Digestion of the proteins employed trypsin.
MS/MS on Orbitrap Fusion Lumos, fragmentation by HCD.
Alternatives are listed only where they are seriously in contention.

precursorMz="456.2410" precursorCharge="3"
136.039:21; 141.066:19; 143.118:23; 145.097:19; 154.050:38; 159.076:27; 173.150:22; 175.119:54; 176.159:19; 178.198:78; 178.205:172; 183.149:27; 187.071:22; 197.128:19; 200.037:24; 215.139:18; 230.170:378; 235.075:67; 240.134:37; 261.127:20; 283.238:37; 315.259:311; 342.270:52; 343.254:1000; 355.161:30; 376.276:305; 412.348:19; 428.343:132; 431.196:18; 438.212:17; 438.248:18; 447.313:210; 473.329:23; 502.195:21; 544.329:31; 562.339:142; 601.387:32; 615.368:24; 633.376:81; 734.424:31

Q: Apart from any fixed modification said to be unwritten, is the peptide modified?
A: Yes; oxidation on M5 and a TMT 6/10/11-plex tag on K11.

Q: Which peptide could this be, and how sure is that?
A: DGISM[+15.9949]LTADAK[+229.1629] 99%

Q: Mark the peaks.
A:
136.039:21 unknown; 141.066:19 unknown; 143.118:23 unknown; 145.097:19 unknown; 154.050:38 unknown; 159.076:27 unknown; 173.150:22 unknown; 175.119:54 unknown; 176.159:19 unknown; 178.198:78 unknown; 178.205:172 unknown; 183.149:27 unknown; 187.071:22 unknown; 197.128:19 unknown; 200.037:24 unknown; 215.139:18 unknown; 230.170:378 whole tag; 235.075:67 unknown; 240.134:37 unknown; 261.127:20 unknown; 283.238:37 unknown; 315.259:311 unknown; 342.270:52 unknown; 343.254:1000 unknown; 355.161:30 b4-H2O; 376.276:305 y1; 412.348:19 unknown; 428.343:132 unknown; 431.196:18 unknown; 438.212:17 unknown; 438.248:18 unknown; 447.313:210 y2; 473.329:23 unknown; 502.195:21 b5-H2O; 544.329:31 y3-H2O; 562.339:142 y3; 601.387:32 unknown; 615.368:24 y4-H2O; 633.376:81 y4; 734.424:31 y5

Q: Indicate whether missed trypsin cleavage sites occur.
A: Zero.

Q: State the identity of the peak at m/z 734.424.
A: It is y5 at m/z 734.424: the last 5 residues (TADAK), charge 1+.